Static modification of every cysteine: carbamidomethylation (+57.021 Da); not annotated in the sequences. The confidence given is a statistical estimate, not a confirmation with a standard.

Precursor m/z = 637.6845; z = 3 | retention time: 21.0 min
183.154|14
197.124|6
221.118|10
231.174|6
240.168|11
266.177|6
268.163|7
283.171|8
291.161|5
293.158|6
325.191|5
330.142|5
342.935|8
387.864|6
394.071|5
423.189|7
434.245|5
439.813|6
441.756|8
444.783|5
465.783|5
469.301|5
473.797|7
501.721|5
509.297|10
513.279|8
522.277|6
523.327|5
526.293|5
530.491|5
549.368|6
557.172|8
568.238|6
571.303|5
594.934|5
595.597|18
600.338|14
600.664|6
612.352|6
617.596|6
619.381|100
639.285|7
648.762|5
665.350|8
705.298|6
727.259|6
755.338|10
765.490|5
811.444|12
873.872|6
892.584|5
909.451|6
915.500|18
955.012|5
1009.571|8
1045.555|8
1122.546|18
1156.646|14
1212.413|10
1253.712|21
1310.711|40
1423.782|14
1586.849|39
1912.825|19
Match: GGPIYLGPIQHLFLTER
Est. probability: 0.99
Alternatives: none
Calculated mass: 1910.0414 Da
Precursor mass error: -5.1 ppm
Protein: ABC-type transport system periplasmicsubstrate-binding protein (VNG_2549C, Q9HMG8)
Species: Halobacterium salinarum
Neutral mass: 1910.032 Da
Order taken from the database: G1-I4, H11-L12, F13-R17
Assigned peaks: 268.163: int GPI, 325.191: b4+, 513.279: y8-H2O++, 522.277: y8++, 665.350: y5+, 915.500: y7+, 1156.646: y9+, 1253.712: y10+, 1310.711: y11+, 1423.782: y12+, 1586.849: y13+

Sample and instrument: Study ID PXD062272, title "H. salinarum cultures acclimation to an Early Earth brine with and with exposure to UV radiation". Species of origin: Halobacterium salinarum NRC-1. Recorded for this sample: strain: NRC-1; material: cell envelope extract; extract: cell envelope proteins, tryptic digest. Peptides were produced with trypsin as the protease. Acquired on maXis.